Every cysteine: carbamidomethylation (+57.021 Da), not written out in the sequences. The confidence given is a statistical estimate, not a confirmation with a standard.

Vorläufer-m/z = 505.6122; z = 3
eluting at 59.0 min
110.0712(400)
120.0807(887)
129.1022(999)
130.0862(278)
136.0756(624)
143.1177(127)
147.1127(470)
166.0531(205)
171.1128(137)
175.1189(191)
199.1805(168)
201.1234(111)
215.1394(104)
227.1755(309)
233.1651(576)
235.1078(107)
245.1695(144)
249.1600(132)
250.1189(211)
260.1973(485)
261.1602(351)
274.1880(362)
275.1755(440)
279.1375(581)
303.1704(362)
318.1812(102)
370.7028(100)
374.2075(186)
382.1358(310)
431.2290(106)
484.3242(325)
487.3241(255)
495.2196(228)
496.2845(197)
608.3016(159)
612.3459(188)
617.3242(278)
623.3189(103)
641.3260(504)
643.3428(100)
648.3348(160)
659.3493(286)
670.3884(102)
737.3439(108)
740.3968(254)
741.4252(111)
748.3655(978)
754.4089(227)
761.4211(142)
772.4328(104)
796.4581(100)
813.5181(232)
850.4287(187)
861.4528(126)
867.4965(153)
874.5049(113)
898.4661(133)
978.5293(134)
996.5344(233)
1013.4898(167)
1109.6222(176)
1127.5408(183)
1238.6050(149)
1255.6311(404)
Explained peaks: 129.1022 = y1-18, 136.0756 = imm(Y), 641.3260 = y5, 260.1973 = y2, 147.1127 = y1, 1255.6311 = b10, 110.0712 = imm(H), 382.1358 = internal HED, 130.0862 = y1-17, 996.5344 = y8, 495.2196 = internal LHED, 754.4089 = y6, 1109.6222 = y9, 648.3348 = b5, 867.4965 = y7, 1238.6050 = b10-17, 761.4211 = b6, 978.5293 = y8-18, 874.5049 = b7, 623.3189 = y5-18
Ranking:
- KNYLELLHEDLK (prob. 99%)
Molecular formula: C69H111N17O21 | Calculated mass: 1513.8140 Da | Precursor error: +0.5 ppm | Intensity explained: 37% | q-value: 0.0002 | Precursor neutral mass: 1513.815 Da | Order not fixed by the main ion series: K1-Y3, H8-D10

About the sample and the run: The peptides come from proteins digested with trypsin. Recorded on Orbitrap Exploris 480.